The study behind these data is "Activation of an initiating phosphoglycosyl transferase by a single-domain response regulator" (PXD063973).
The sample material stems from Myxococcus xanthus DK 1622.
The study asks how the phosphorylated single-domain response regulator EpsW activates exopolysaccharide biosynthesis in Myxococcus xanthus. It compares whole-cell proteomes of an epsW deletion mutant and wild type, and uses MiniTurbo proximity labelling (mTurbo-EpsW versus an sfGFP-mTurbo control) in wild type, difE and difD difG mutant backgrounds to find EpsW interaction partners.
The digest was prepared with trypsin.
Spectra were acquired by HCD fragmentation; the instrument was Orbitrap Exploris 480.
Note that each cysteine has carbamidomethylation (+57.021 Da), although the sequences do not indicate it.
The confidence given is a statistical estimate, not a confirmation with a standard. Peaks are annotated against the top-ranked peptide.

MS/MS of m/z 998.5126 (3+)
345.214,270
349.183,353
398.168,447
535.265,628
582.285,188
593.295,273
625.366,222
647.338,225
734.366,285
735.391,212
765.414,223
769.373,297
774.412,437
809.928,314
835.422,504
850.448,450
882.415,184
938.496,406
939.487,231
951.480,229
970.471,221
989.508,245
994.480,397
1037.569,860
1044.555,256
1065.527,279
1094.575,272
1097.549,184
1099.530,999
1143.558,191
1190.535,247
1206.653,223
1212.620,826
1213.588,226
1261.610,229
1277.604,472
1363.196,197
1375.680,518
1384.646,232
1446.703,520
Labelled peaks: 345.214 = y(3) +TPK, 647.338 = y(7), 734.366 = y(8) +S, 835.422 = y(9) +T, 1099.530 = y(11) +TY, 1212.620 = y(12) +I, 1375.680 = y(13) +Y, 1446.703 = y(14) +A, 938.496 = b(10), 1037.569 = b(11) +V, 1094.575 = b(12) +G, 970.471 = y(19)-NH3 2+, 593.295 = b(6)-NH3, 398.168 = int. GPDQ
ID: QPSTPVTGGIVGPDQLAYITYTSGSTGTPK
Assignment confidence: 90%
PTMs: none | Calculated monoisotopic mass: 2992.5029 Da | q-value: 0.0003 | Protein: Non-ribosomal peptide synthetase/polyketide synthase (MXAN_3779, Q1D5W2) | Taxon: Myxococcus xanthus